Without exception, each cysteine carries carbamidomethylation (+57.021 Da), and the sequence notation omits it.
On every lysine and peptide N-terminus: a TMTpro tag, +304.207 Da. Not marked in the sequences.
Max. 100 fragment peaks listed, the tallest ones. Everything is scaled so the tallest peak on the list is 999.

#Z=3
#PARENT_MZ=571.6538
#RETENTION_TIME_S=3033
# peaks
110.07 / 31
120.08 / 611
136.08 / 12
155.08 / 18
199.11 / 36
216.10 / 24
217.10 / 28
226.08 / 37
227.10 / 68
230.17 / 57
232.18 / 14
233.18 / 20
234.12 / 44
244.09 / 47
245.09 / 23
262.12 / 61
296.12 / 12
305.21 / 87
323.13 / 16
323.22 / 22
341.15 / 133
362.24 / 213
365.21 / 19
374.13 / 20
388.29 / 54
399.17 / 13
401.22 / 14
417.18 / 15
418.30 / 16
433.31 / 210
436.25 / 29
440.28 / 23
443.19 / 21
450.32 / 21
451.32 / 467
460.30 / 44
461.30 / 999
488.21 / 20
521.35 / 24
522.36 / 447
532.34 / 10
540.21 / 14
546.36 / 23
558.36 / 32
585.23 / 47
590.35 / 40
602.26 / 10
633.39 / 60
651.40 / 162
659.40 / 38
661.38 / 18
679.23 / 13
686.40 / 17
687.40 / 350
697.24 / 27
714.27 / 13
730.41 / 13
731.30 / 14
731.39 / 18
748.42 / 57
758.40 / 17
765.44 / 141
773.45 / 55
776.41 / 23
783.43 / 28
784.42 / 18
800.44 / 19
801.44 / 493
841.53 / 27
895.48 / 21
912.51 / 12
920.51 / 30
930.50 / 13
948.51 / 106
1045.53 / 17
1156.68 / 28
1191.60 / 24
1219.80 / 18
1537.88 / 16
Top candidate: GVPENFNEAK, 99%
PTMs: only the fixed ones; Molecular formula: C64[13C]14H123N15[15N]4O23; Monoisotopic mass: 1711.9390 Da; Precursor mass error: +0.3 ppm; Neutral mass: 1711.940 Da; Residues whose order the peaks leave open: none
Fragment assignments:
| m/z | ion |
|---|---|
| 461.30 | b2+ |
| 120.08 | immonium F |
| 801.44 | b5+ |
| 451.32 | y1+ |
| 522.36 | y2+ |
| 687.40 | b4+ |
| 362.24 | b1+ |
| 433.31 | a2+ |
| 651.40 | y3+ |
| 765.44 | y4+ |
| 341.15 | PEN internal |
| 948.51 | b6+ |
| 305.21 | cleaved tag |
| 227.10 | PE internal |
| 262.12 | NF internal |
| 633.39 | y3-H2O+ |
| 748.42 | y4-NH3+ |
| 773.45 | a5+ |
| 244.09 | EN internal |
| 234.12 | NF-CO internal |
| 659.40 | a4+ |
| 226.08 | EN-H2O internal |
| 199.11 | PE-CO internal |
| 558.36 | b3+ |
| 920.51 | a6+ |
| 783.43 | b5-H2O+ |
| 216.10 | EN-CO internal |
| 1191.60 | b8+ |
| 895.48 | y5-NH3+ |
| 488.21 | PENF internal |
| 784.42 | b5-NH3+ |
| 1045.53 | b7-NH3+ |
| 323.13 | PEN-H2O internal |
| 731.30 | PENFNE internal |
| 930.50 | b6-H2O+ |
| 912.51 | y5+ |
| 602.26 | PENFN internal |

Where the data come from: This sample is of Rattus norvegicus origin. For digestion, trypsin was used. What were the spectra measured on? Q Exactive HF.